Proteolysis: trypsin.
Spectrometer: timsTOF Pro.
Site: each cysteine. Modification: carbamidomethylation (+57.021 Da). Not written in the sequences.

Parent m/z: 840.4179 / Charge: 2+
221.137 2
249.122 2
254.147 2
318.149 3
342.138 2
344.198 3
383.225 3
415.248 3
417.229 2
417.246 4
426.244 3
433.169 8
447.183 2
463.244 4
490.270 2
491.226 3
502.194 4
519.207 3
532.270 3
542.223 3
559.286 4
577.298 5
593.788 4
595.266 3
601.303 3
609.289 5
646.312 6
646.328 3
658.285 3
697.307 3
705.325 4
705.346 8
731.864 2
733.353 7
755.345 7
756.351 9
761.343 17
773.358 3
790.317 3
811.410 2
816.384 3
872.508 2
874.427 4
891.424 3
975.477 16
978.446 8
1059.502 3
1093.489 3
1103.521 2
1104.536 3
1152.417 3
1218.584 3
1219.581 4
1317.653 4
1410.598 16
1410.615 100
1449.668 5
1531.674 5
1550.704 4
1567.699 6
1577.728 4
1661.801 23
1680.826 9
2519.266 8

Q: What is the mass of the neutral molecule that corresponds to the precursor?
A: In daltons, 1678.821, from (m/z − 1.00728) × 2.

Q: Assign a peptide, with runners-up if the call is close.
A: ITFTNQTLDNDELR (confidence 99%)

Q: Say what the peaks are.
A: {"y(6)": 761.343, "y(8)": 975.477, "b(6)": 705.346, "y(12)++": 733.353, "y(5)": 646.312, "b(5)": 577.298, "y(10)++": 609.289, "y(7)": 874.427, "y(3)": 417.246, "b(5)-H2O": 559.286, "b(3)-H2O": 344.198, "y(4)": 532.270, "internal-FTNQ": 491.226, "y(9)": 1103.521}